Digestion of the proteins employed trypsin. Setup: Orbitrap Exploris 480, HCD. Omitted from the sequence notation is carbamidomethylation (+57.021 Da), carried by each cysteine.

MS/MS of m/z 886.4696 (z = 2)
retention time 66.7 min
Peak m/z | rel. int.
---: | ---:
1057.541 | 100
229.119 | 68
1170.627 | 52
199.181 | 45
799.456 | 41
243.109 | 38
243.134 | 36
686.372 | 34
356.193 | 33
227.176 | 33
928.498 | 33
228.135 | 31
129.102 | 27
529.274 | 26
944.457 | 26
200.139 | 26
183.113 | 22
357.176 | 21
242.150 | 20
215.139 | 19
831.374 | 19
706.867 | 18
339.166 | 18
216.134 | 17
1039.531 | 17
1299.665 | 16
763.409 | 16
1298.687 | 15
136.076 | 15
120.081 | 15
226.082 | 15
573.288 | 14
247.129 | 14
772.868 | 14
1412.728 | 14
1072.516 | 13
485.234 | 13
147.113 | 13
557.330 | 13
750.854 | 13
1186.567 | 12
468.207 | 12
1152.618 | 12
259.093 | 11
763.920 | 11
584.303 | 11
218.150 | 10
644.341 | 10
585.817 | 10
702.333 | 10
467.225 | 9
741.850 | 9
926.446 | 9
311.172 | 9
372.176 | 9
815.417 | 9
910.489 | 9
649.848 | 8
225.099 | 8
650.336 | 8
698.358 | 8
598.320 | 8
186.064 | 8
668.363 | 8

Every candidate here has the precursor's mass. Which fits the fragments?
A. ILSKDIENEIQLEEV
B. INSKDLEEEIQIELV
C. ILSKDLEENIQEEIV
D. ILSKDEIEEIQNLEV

The answer is D. b and y ion matches: 5 for A, 5 for B, 6 for C and 15 for D.

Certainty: 0.99
Marked peaks: 199.181 [a_2] | 200.139 [int. NL-CO] | 215.139 [int. EI-CO] | 216.134 [int. SK] | 227.176 [b_2] | 228.135 [int. NL] | 229.119 [y_2-H2O] | 242.150 [int. IQ] | 243.109 [int. QN] | 243.134 [int. EI] | 247.129 [y_2] | 259.093 [int. EE] | 339.166 [int. NLE-H2O] | 356.193 [int. IQN] | 357.176 [int. NLE] | 372.176 [int. EIE] | 485.234 [int. EIQN] | 529.274 [b_9^2] | 557.330 [b_5] | 584.303 [y_5-H2O] | 585.817 [b_10^2] | 649.848 [b_11^2] | 668.363 [b_6-H2O] | 686.372 [b_6] | 706.867 [b_12^2] | 763.409 [b_13^2] | 799.456 [b_7] | 910.489 [b_8-H2O] | 928.498 [b_8] | 1039.531 [b_9-H2O] | 1057.541 [b_9] | 1152.618 [b_10-H2O] | 1170.627 [b_10] | 1298.687 [b_11] | 1412.728 [b_12]